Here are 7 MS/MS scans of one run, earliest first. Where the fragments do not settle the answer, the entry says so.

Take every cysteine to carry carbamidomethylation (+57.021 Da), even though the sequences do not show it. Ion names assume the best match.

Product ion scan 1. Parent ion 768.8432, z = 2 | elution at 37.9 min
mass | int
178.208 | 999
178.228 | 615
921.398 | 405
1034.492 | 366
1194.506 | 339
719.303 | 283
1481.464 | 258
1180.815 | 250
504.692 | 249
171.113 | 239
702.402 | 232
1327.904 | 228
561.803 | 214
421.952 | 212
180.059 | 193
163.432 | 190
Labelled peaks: b2 at 171.11, y11 2+ at 719.30, y6 at 921.40, y7 at 1034.49, y8 at 1194.51
Hits:
1. VAGDCLDEK[+114.0429]QCK | favoured, 70%
2. VAGDCLDEKQCK[+114.0429] | outside chance, 20%
Species: Homo sapiens

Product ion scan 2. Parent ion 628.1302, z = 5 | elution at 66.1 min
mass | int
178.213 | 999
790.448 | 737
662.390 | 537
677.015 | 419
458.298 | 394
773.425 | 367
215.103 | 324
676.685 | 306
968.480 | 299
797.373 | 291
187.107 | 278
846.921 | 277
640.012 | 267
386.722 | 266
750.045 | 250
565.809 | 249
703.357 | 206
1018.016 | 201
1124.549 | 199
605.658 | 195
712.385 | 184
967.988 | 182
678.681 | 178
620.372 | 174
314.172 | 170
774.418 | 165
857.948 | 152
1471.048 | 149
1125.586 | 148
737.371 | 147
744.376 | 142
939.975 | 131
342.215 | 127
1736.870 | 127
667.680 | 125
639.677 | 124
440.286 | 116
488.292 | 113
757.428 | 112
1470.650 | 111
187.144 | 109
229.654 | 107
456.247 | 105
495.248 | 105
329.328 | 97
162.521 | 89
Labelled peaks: a2 at 187.11, b2 at 215.10, y4 2+ at 229.65, b3 at 314.17, internal VK[+114.0429] at 342.22, y7-H2O 2+ at 386.72, y4-H2O at 440.29, y4 at 458.30, y6 at 662.39, b19 3+ at 676.69, b19 3+ isotope at 677.02, b21 3+ at 750.05, y7-NH3 at 773.43, y7 at 790.45
Hits:
1. DVVK[+114.0429]VGAVDADKHHSLGGQYGVQGFPTIK | favoured, 75%
2. DVVKVGAVDADK[+114.0429]HHSLGGQYGVQGFPTIK | outside chance, 15%
Species: Homo sapiens

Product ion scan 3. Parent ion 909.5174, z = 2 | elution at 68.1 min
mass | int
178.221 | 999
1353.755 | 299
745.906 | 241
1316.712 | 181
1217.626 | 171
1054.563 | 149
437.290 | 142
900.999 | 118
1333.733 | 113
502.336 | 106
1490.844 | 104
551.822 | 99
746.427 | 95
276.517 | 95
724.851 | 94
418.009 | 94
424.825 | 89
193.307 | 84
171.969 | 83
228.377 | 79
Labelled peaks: y3 at 502.34, y11 2+ at 745.91, b7-NH3 at 746.43, parent-NH3 2+ at 901.00, b9 at 1054.56, b10 at 1217.63, b11 at 1316.71, y10 at 1353.76
Hits:
1. LTLHGLQQYYVK[+114.0429]LK | probable, 85%
2. LTLHGLQQYYVKLK[+114.0429] | outside chance, 5%
Calculated monoisotopic mass: 1817.0200 Da; Residues the ladder does not order: L1-L3, G5-Y9, K12-K14

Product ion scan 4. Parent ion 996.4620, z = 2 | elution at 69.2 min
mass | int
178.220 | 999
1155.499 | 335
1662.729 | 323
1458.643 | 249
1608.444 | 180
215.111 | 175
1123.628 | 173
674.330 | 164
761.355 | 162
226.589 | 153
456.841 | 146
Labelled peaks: y6 at 674.33, y7 at 761.36, y10 at 1155.50, y13 at 1458.64, y15 at 1662.73
Hits:
1. SK[+114.0429]GFGFVCFSSPEEATK | probable, 90%
Calculated monoisotopic mass: 1990.9095 Da; Residues the ladder does not order: S1-K2, G3-F4, G5-V7, C8-S10, P12-K17

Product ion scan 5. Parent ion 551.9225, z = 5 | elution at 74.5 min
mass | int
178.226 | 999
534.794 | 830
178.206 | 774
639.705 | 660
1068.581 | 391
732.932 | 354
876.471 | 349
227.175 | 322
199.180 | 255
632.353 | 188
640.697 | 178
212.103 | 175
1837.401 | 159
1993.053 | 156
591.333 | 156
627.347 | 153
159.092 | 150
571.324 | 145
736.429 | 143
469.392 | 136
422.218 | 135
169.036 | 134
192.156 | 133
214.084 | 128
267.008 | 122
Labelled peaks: y6 2+ at 422.22, y8 2+ at 534.79, y9 2+ at 591.33, b7 at 627.35, y16 3+ at 639.71, y12 2+ at 732.93, y8 at 1068.58
Hits:
1. VTIAQGGVLPNIQAVLLPKK[+114.0429]TESHK | uncertain, 40%
2. VTIAQGGVLPNIQAVLLPK[+114.0429]KTESHK | outside chance, 35%
3. VTIAQGGVLPNIQAVLLPKKTESHK[+114.0429] | outside chance, 15%

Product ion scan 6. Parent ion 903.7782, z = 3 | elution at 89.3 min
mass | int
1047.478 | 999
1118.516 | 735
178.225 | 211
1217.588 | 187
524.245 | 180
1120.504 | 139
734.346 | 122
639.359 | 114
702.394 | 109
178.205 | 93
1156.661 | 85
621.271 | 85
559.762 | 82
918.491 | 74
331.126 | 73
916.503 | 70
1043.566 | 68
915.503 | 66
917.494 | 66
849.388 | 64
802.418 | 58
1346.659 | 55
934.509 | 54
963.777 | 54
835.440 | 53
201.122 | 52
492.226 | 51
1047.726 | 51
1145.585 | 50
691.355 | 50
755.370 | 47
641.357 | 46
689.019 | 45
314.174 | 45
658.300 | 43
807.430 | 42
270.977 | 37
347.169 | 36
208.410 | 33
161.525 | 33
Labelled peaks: internal LS at 201.12, internal VVD at 314.17, internal SDQ at 331.13, b3 at 347.17, y4 at 492.23, y9 2+ at 524.25, y10 2+ at 559.76, y5 at 621.27, y6 at 734.35, b6 at 835.44, y7 at 849.39, b7-H2O at 916.50, b7-NH3 at 917.49, b7-NH3 isotope at 918.49, b7 at 934.51, y9 at 1047.48, y10 at 1118.52, b9-NH3 at 1145.59, y11 at 1217.59, b11-H2O at 1346.66
Hits:
1. QFAK[+114.0429]FVVDLSDQVAPTDIEEGMR | probable, 90%
Calculated monoisotopic mass: 2708.3116 Da; Species: Homo sapiens; Residues the ladder does not order: Q1-A3, K4-V6, D8-Q12, P15-T16, E20-R23

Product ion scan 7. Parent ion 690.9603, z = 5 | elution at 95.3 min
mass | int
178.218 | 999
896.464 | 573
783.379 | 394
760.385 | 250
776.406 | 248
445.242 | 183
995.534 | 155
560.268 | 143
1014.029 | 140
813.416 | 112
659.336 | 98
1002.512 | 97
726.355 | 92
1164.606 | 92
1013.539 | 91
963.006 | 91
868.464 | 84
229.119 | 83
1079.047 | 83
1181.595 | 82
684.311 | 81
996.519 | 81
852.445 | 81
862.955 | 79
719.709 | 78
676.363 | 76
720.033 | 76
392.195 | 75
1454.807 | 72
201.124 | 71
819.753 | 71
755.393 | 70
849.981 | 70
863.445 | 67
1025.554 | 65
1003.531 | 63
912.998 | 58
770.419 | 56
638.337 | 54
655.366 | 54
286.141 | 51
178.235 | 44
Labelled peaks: internal TV at 201.12, internal VE at 229.12, internal VEG at 286.14, b7 2+ at 392.20, y5 at 445.24, y6 at 560.27, y7 at 659.34, y20 3+ at 719.71, b6 at 726.36, y8 at 760.39, y22 3+ at 776.41, b7 at 783.38, y24 3+ at 852.45, y16 2+ at 862.96, parent 4+ at 863.45, a8 at 868.46, b8 at 896.46, y18 2+ at 963.01, b9 at 995.53, y9 at 1002.51, y19 2+ at 1013.54, y20 2+ at 1079.05, b11 at 1181.60
Hits:
1. VIHDNFGIVEGLMTTVHAITATQK[+114.0429]TVDGPSGK | probable, 90%
Calculated monoisotopic mass: 3449.7613 Da; Species: Homo sapiens; Residues the ladder does not order: V1-F6, T15-V16, H17-Q23, G28-K32

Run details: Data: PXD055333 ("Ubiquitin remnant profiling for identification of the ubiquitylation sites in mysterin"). Organism of origin: Homo sapiens. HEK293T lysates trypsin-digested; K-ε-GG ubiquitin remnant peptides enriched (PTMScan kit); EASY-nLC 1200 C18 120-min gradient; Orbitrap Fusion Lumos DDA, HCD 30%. Sample details: strain: HEK293T; material: cells; genotype: mysterin RZ finger mutant (H4509A) overexpression; extract: K-ε-GG ubiquitin remnant peptide enrichment. Proteolysis: trypsin. These are HCD spectra acquired on Orbitrap Fusion Lumos.